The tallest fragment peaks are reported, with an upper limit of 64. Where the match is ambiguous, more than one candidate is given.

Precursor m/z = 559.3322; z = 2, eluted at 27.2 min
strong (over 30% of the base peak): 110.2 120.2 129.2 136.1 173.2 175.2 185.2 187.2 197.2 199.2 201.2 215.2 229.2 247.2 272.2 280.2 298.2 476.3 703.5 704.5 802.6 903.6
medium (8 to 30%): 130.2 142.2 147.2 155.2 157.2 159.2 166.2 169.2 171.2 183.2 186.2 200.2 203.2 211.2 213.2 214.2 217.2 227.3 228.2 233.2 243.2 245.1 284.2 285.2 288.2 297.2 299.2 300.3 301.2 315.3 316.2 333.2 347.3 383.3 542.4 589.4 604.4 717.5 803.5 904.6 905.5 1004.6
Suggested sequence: LTTVNLSTIR
Confidence: 0.99
Mass error: -0.4 ppm
Intensity explained: 35%
Bonds covered: 7 of 9
Peptide ends: one end was not made by the enzyme
Residues whose order the peaks leave open: S7-I9
Assigned peaks: 157.2 -> y(1)-H2O, 175.2 -> y(1), 187.2 -> a(2), 197.2 -> b(2)-H2O, 215.2 -> b(2), 288.2 -> y(2) or a(3), 298.2 -> b(3)-H2O, 316.2 -> b(3), 476.3 -> y(4), 589.4 -> y(5), 703.5 -> y(6), 704.5 -> y(6) M+1, 802.6 -> y(7), 803.5 -> y(7) M+1, 903.6 -> y(8), 904.6 -> y(8) M+1, 1004.6 -> y(9)

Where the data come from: Sample: Apis mellifera. Sample details: material: hemocytes; extract: cell-surface tryptic shaving peptides. Digestion was done with trypsin. Which instrument and fragmentation? Orbitrap Exploris 240 and HCD. MS2 resolution: low (0.5 m/z tolerance).